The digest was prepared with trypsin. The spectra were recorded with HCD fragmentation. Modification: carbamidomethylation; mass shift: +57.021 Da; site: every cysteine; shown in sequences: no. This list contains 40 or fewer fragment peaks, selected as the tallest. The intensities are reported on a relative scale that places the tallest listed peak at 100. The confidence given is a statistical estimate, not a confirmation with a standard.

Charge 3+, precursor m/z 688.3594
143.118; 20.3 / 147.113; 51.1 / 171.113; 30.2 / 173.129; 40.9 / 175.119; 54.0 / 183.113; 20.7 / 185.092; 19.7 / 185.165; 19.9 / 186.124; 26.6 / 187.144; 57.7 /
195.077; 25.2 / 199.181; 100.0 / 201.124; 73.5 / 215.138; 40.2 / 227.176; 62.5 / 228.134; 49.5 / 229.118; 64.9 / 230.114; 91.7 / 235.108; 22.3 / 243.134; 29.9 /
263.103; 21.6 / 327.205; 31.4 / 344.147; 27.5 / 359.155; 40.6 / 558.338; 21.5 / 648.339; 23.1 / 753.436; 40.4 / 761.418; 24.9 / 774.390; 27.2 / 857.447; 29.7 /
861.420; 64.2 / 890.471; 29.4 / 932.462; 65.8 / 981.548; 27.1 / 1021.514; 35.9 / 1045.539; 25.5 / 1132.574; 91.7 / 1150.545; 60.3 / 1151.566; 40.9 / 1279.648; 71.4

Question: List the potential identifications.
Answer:
#1 TQEVINVFSLASGHLYER | 99%

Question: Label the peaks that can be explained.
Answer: 175.12 y(1), 230.11 b(2), 327.21 VIN internal, 359.16 b(3), 774.39 y(6), 861.42 y(7), 932.46 y(8), 1045.54 y(9), 1132.57 y(10), 1279.65 y(11)
Further peaks fit a co-eluting peptide: LLEMELQEIMK/2 at m/z 688.86, with 147.11 y(1), 227.18 b(2), 648.34 y(5), 761.42 y(6), 857.45 b(7), 890.47 y(7), 1150.55 y(9)